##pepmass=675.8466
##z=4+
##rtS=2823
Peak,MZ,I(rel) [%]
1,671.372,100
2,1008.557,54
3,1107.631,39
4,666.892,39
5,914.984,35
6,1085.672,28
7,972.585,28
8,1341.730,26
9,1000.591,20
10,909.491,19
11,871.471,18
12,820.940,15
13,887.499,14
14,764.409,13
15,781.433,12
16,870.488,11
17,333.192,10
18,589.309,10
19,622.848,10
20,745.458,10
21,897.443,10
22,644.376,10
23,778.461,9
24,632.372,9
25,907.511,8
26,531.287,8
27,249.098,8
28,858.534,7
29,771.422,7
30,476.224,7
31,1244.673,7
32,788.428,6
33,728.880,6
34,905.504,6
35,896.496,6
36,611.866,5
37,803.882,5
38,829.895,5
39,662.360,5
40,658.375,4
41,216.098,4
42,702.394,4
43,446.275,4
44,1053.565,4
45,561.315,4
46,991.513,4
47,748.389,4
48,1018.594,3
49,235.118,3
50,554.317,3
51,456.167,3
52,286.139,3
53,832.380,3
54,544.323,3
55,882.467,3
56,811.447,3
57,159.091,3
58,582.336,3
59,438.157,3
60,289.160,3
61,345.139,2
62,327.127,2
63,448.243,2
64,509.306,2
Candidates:
* EESQLGDISTLADPHVVQHLIENR	confident
Backbone bonds with an ion: 14 of 23; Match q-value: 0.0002; Protein: acetate--CoA ligase (PPAR00522_LOCUS4459, A0A7S0UP38)
Ion assignments:
671.372: y11++
1008.557: y8
1107.631: y9
914.984: y16++
1341.730: y11
909.491: y7
871.471: y15++
820.940: y14++
764.409: y13++
781.433: y6
622.848: y10++
644.376: y5
531.287: y4
1244.673: y10
728.880: y12++
662.360: y11-H2O++
216.098: internal SQ
561.315: internal PHVVQ
991.513: y8-NH3
235.118: internal PH
554.317: y9++
456.167: b4-H2O
286.139: internal LGD
289.160: y2
345.139: internal ESQ
327.127: internal ESQ-H2O
Looks chimeric with: QHLNLLSVIWK (2+), giving y2 333.192, y3 446.275, y5 632.372, y6 745.458, y8 972.585, y9 1085.672

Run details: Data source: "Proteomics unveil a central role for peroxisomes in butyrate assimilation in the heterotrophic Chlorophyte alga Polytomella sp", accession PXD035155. The sample derives from Polytomella sp. SAG 198.80. Proteins were subjected to digestion with trypsin. Run on Q Exactive HF.